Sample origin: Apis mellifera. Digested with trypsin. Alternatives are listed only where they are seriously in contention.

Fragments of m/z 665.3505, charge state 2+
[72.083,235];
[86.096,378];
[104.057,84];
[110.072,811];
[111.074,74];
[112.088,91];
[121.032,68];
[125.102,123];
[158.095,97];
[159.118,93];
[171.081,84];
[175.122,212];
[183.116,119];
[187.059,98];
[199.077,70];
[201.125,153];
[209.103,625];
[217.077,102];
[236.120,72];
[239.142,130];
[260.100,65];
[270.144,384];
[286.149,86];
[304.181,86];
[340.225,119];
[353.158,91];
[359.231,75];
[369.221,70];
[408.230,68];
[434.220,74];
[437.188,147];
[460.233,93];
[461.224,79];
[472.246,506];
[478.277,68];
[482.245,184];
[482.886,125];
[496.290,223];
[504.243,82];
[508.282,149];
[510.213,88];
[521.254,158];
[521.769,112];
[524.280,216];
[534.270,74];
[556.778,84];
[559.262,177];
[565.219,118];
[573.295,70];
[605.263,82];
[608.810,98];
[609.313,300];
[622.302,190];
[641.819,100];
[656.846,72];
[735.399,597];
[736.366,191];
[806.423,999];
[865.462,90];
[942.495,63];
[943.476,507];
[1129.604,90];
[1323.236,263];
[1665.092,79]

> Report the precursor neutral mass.
1328.686 Da [(m/z − 1.00728) × 2].

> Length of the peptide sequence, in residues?
12 residues.

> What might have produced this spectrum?
ISSVHALTSMQR (secure, 99%)

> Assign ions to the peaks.
72.083 (imm(V)), 86.096 (imm(L/I)), 110.072 (imm(H)), 111.074 (imm(H) isotope), 112.088 (imm(R-NH3)), 158.095 (y1-NH3), 175.122 (y1), 183.116 (b2-H2O), 201.125 (b2), 209.103 (int(HA)), 270.144 (b3-H2O), 286.149 (y2-NH3), 369.221 (b4-H2O), 434.220 (y3), 472.246 (y8 2+), 496.290 (a5), 521.254 (y4), 521.769 (y9 2+), 524.280 (b5), 556.778 (y10-NH3 2+), 605.263 (y5-NH3), 608.810 (y11 2+), 622.302 (y5), 656.846 (p-NH3 2+), 735.399 (y6), 806.423 (y7), 943.476 (y8), 1129.604 (y10)

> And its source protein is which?
glyceraldehyde-3-phosphate dehydrogenase (phosphorylating) (413924, A0A7M7GYR6), residues 199 to 210.